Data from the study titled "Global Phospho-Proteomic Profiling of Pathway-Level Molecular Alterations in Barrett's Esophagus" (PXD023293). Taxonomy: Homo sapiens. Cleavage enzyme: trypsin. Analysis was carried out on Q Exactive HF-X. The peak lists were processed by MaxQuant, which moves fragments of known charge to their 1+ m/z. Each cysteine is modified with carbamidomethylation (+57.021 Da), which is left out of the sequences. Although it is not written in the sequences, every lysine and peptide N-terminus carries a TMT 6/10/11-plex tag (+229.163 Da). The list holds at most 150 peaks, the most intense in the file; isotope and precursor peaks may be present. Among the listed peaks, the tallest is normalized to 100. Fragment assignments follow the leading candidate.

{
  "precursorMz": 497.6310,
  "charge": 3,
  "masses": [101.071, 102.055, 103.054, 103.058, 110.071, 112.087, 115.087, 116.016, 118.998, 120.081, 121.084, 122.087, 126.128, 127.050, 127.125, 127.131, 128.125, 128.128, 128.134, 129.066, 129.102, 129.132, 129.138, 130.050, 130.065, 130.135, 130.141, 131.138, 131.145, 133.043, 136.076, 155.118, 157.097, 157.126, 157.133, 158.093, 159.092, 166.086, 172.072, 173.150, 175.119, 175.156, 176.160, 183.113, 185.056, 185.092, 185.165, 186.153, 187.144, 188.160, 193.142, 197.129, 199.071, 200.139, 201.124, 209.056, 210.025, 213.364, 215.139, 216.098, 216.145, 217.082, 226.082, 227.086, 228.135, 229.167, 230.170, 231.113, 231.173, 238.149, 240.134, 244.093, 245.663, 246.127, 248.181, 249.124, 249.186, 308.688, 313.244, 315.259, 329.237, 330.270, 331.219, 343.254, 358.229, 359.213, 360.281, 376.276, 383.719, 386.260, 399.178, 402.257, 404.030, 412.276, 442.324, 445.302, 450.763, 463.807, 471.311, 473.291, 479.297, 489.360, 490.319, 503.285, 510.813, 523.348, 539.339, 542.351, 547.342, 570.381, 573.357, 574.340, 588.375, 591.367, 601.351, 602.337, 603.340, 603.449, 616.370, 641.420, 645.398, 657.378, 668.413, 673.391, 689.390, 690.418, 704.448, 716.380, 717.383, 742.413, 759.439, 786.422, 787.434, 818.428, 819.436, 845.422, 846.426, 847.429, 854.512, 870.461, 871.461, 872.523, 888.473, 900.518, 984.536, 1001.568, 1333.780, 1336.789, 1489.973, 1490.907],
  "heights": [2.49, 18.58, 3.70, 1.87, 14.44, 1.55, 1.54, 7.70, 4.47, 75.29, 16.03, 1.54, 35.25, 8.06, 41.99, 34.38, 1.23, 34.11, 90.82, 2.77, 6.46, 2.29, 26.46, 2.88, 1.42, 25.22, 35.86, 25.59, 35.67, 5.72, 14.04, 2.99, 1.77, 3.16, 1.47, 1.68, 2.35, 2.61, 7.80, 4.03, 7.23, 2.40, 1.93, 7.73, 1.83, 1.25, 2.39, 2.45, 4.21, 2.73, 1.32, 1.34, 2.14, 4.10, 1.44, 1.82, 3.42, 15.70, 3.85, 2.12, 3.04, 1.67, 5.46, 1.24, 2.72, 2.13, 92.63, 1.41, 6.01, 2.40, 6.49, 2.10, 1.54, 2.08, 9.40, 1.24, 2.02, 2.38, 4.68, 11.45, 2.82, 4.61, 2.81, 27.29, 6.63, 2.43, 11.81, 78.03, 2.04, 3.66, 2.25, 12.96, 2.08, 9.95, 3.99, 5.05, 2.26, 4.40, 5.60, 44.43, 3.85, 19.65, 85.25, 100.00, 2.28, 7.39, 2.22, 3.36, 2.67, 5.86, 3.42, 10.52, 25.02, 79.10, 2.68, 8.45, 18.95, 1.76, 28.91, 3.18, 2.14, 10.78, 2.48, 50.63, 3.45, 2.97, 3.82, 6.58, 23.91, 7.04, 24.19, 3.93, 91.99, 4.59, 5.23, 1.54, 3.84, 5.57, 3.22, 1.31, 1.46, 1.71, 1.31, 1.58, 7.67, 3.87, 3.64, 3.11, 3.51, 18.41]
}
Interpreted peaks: 503.285 is b2, 230.170 is intact tag, 787.434 is b5, 128.134 is reporter, 490.319 is y2, 591.367 is y3, 376.276 is y1, 673.391 is b4, 473.291 is y2-NH3, 127.125 is reporter, 130.141 is reporter, 131.145 is reporter, 126.128 is reporter, 127.131 is reporter, 128.128 is reporter, 616.370 is b3, 343.254 is b1, 129.138 is reporter, 131.138 is reporter, 130.135 is reporter, 588.375 is a3, 759.439 is a5, 315.259 is a1, 574.340 is y3-NH3, 172.072 is int GN, 984.536 is b7-NH3, 231.173 is intact tag M+1, 133.043 is immonium C(cam), 187.144 is int IT-CO, 200.139 is int NI-CO, 1001.568 is b7, 215.139 is int IT, 704.448 is y4, 573.357 is y3-H2O, 228.135 is int NI, 129.132 is reporter, 645.398 is a4, 216.098 is int TN, 872.523 is a6, 900.518 is b6, 245.663 is y2++, 197.129 is int IT-H2O, 128.125 is reporter
Leading candidate: LCIGNITNK (confident, 99%)
Modified residues: only the fixed ones; Elemental formula: C59[13C]8H117N15[15N]2O18S; Intensity explained: 67%; Bonds covered: 8 of 8; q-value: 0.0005; From protein: Adaptin ear-binding coat-associated protein 1 (NECAP1, Q8NC96); Location: 161-169; Measured neutral mass: 1489.871 Da; Order not shown by the fragments: none